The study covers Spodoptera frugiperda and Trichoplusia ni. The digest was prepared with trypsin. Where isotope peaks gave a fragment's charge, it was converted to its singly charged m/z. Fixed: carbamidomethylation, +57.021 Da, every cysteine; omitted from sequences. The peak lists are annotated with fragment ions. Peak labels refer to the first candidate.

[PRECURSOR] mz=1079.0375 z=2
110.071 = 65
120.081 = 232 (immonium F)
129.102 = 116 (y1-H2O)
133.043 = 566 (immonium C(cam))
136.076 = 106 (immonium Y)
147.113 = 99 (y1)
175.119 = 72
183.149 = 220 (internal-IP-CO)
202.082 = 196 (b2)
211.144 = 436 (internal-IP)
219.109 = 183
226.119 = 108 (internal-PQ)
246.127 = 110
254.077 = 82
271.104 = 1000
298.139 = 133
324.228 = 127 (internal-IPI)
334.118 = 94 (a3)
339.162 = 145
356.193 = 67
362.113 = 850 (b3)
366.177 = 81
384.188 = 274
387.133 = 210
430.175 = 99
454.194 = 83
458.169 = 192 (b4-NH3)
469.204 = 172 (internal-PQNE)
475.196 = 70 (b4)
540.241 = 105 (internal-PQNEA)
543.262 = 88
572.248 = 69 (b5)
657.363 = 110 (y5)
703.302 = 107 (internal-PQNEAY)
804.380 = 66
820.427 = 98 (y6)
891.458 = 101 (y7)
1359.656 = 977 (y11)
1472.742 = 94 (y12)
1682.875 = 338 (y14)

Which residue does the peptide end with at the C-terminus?
Lysine, symbol K.

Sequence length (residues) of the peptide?
Its length is 18 residues.

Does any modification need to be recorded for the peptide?
No, none to report.

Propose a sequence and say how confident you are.
SNCIPIIPQNEAYYSFLK
Chance of being right: 0.99